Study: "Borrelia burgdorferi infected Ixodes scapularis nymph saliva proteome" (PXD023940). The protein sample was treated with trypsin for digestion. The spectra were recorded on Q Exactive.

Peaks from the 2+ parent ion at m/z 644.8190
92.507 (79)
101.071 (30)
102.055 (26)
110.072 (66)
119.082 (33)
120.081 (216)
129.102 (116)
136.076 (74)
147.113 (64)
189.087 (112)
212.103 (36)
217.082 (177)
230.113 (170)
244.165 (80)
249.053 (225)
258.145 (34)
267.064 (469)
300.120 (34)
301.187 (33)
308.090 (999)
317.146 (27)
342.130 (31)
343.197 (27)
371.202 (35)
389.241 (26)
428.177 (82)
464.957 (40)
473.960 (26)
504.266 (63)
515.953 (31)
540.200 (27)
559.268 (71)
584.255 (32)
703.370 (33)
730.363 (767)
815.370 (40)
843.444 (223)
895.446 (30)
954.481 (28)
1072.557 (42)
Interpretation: TDTQLPEDLEK, low; or TDTQLPEDIEK, low
I/L variants: identical fragment masses.
Fragment ions for the leading candidate:
immonium Q 101.071
immonium E 102.055
y1-H2O 129.102
y1 147.113
a2 189.087
b2 217.082
y2-H2O 258.145
b3-H2O 300.120
internal-PED 342.130
internal-TQL 343.197
y3 389.241
b4-H2O 428.177
y4 504.266
b5 559.268
internal-PEDLE 584.255
y6 730.363
y7 843.444
y8-NH3 954.481
y9 1072.557